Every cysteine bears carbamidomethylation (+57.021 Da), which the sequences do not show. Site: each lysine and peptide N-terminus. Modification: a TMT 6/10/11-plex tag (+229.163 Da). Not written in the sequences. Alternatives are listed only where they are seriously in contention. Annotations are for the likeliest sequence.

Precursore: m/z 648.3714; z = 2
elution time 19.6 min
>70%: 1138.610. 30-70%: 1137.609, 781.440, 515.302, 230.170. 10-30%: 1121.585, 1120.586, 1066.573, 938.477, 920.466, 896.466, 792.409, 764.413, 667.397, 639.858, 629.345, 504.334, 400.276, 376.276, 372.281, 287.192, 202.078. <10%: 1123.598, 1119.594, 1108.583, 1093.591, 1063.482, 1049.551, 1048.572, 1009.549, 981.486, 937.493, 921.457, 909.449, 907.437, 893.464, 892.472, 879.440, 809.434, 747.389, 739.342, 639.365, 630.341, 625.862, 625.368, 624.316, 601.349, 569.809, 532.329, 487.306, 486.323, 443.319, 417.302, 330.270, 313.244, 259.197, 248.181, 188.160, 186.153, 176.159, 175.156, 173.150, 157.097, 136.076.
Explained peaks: 136.08 imm. Y, 230.17 intact tag, 259.20 a1, 287.19 b1, 372.28 a2, 376.28 y1, 400.28 b2, 486.32 y2-H2O, 487.31 a3, 504.33 y2, 515.30 b3, 601.35 a4, 629.35 b4, 639.37 parent-H2O(2+), 639.86 parent-NH3(2+), 667.40 y3, 764.41 y4-NH3, 781.44 y4, 792.41 b5, 879.44 y5-NH3, 892.47 a6, 896.47 y5, 920.47 b6, 1009.55 y6
Best hit: GIDNYQK, 99%
Modified residues: only the fixed ones | Formula: C52[13C]8H96N12[15N]2O17 | Monoisotopic mass: 1294.7287 Da | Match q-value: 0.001

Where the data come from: Source species: Chryseobacterium sp. P567. Peptides were generated by digestion with trypsin. Fragmentation by HCD; spectra measured on Orbitrap Exploris 480.